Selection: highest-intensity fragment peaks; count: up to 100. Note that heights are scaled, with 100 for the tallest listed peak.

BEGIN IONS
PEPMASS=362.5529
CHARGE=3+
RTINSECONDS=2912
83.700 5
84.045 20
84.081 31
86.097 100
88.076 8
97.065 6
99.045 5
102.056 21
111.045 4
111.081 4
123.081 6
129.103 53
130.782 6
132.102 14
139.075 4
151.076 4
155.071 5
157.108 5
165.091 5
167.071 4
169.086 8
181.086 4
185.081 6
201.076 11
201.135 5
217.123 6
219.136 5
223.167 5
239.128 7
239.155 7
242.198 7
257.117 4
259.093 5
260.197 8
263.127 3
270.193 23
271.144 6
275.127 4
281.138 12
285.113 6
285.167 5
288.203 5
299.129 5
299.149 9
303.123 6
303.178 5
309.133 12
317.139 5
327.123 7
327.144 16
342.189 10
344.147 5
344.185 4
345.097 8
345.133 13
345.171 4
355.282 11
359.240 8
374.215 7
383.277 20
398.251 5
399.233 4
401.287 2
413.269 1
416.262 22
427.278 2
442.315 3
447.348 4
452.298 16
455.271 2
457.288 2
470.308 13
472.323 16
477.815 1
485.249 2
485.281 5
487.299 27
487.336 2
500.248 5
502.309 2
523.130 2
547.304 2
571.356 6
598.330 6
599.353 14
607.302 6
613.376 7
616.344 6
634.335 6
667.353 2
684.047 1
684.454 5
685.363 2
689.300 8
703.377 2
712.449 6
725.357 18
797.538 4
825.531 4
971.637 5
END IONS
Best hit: RLLSEAQRI
ID confidence: 99%
Formula: C46H84N16O14 | Calculated monoisotopic mass: 1084.6353 Da | Precursor error: +1.5 ppm | Explained intensity: 40% | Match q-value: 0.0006 | Source protein: Dipeptidyl peptidase 2 (DPP7, Q9UHL4) | Residues: 295-303 | Organism: Homo sapiens
Fragment annotation: [(84.045, "imm(E-H2O)"), (86.097, "imm(L/I)"), (102.056, "imm(E)"), (132.102, "y1"), (242.198, "a2"), (270.193, "b2"), (288.203, "y2"), (355.282, "a3"), (383.277, "b3"), (398.251, "y3-H2O"), (399.233, "y3-NH3"), (416.262, "y3"), (442.315, "a4"), (452.298, "b4-H2O"), (470.308, "b4"), (485.249, "int. EAQR"), (487.299, "y4"), (571.356, "a5"), (598.330, "y5-H2O"), (599.353, "b5"), (616.344, "y5"), (685.363, "y6-H2O"), (703.377, "y6")]

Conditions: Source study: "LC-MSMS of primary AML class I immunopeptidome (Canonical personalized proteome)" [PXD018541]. Organism of origin: Homo sapiens. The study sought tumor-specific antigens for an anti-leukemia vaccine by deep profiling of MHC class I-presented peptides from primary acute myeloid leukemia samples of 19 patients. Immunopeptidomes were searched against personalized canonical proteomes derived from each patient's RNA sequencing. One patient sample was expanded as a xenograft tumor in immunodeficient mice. Experimental condition: material: leukemic blasts; clinical group: acute myeloid leukemia; extract: MHC class I peptides. The samples were not digested with a protease. These spectra were measured on Q Exactive HF.